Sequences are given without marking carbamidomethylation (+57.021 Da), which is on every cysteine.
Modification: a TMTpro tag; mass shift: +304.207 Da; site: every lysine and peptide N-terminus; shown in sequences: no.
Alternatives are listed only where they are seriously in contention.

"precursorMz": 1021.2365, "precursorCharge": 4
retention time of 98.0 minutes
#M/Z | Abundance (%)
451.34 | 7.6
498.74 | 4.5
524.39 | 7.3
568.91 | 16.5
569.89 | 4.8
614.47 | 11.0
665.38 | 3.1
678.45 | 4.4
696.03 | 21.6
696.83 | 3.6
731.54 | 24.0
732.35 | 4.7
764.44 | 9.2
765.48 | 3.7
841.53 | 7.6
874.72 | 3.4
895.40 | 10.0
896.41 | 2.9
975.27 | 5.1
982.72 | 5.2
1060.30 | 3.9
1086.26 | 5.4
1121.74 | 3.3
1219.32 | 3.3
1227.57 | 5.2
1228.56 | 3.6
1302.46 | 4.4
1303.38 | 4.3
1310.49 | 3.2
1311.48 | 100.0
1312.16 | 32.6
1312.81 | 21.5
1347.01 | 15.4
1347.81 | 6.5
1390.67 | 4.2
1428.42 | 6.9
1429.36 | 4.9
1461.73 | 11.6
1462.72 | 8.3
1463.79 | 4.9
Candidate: SSWVMTCAYAPSGNFVACGGLDNMCSIYNLK (probable, 90%)
Calculated mass: 4080.9162 Da | Precursor mass error: +0.2 ppm | Explained intensity: 63% | Bond coverage: 10 of 30 | Protein match: Guanine nucleotide-binding protein G(I)/G(S)/G(T) subunit beta-3 (GNB3, P16520) | Organism: Homo sapiens | Precursor neutral mass: 4080.917 Da
Peak annotations: b8++ (614.47), b3 (665.38), y3 (678.45), b9++ (696.03), b10++ (731.54), b4 (764.44), b4 iso1 (765.48), y4 (841.53), b5 (895.40), b5 iso1 (896.41), y16++ (1060.30), y19++ (1219.32), b8 (1227.57), b8 iso1 (1228.56), y21++ (1311.48), y22++ (1347.01), b9 (1390.67), y23++ (1428.42), b10 (1461.73), b10 iso1 (1462.72)

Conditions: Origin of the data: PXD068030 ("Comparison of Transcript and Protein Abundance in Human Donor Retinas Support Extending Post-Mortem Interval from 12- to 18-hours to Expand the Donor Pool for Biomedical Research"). Sample origin: Homo sapiens. Proteolytic enzyme: trypsin. Fragment spectra were generated by CID and measured on Orbitrap Eclipse. MS2 resolution: low (0.5 m/z tolerance).